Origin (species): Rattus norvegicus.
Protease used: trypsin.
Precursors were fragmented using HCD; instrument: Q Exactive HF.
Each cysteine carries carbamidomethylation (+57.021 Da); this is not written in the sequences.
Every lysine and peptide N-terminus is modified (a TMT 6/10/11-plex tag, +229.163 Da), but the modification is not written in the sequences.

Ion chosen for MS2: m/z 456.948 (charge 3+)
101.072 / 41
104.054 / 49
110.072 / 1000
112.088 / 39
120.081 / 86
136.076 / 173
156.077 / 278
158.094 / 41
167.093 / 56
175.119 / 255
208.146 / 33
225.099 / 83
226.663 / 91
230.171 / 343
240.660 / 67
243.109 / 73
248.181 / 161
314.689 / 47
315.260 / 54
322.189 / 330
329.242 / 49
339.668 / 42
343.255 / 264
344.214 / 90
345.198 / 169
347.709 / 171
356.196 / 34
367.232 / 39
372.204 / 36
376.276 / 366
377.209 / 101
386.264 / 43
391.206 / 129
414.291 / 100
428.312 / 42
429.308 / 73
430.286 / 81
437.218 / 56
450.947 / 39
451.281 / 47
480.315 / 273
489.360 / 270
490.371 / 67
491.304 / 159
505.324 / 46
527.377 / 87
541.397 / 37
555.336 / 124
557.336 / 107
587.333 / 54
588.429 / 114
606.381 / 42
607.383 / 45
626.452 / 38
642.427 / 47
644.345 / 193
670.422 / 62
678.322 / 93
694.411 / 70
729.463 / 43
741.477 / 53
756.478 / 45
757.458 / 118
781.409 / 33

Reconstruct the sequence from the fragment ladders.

For the precursor at m/z 456.948 in charge state 3+, the neutral mass is 1367.822 Da.

Reading from the N-terminal end, the b series starts at a proton (1.007):
b1 343.255: +342.248 = L/I with the terminal +229.16
b2 414.291: +71.036 = A
b3 527.377: +113.086 = L/I
b4 626.452: +99.075 = V
b5 741.477: +115.025 = a mass that would fit D
The last b ion falls 609.34 short of MH+ minus water, which corresponds to a gap (residues unknown)

The steps fix LALV[gap 115.025][gap 609.34], where a mass stands for residues that they leave open. L stands for leucine or isoleucine, which have the same mass.

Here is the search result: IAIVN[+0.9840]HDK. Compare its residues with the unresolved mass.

115.025 = N[+0.9840] (calculated 115.027)
609.34 = HDK[+229.1629] (calculated 609.344)
Calculated mass 1367.818 Da; observed 1367.822 Da.

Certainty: fairly confident, 95%
Peak annotations:
110.072 → immonium H
230.171 → tag ion
314.689 → y3++
315.260 → a1
343.255 → b1
372.204 → y4++
376.276 → y1
414.291 → b2
450.947 → precursor-H2O+++
451.281 → precursor-H2O+++ 13C
491.304 → y2
527.377 → b3
626.452 → b4
741.477 → b5